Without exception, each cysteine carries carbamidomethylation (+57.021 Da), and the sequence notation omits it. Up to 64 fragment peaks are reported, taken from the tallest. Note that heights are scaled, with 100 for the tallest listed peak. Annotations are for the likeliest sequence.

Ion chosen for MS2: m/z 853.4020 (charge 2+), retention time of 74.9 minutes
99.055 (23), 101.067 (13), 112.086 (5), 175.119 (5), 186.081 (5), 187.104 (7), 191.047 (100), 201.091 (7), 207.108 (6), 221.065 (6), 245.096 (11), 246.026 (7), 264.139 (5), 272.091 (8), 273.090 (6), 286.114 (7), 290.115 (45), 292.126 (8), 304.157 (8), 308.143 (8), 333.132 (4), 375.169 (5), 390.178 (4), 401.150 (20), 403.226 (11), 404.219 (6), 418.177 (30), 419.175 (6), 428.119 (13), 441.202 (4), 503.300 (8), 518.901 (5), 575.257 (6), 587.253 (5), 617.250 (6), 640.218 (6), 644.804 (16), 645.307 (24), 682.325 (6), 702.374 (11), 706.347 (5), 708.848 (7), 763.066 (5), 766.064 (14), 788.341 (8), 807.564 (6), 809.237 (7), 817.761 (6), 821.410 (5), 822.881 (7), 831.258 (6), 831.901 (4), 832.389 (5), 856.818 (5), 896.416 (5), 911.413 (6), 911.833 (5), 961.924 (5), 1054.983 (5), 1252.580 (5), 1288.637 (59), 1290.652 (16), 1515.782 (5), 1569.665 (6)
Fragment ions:
175.119	y1
403.226	y3
702.374	y6
1288.637	y12
708.848	y13²⁺
1515.782	y14
191.047	b1
290.115	b2
418.177	b3
401.150	b3-NH3
390.178	a3
112.086	Imm-R-NH3
Peptide call: (carb)-M(ox)VQPDSSSLAEVLDR
Confidence in the match: 0.40
Neutral mass: 1704.789 Da

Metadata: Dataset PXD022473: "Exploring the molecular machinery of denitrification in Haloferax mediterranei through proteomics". Source organism: Haloferax mediterranei ATCC 33500. Recorded for this sample: strain: R-4 (ATCC 33500); material: membrane fraction (detergent micelles); genotype: wild type; treatment: anaerobic with 50 mM nitrate (denitrifying); time: 6 days anaerobic incubation; medium: 20% salt water with 0.5% yeast extract; extract: Triton X-100 solubilised membrane proteins; method: reversed-phase peptide LC, positive ESI QTOF, Auto MS/MS. For digestion, trypsin was used. Fragmentation mode: CID.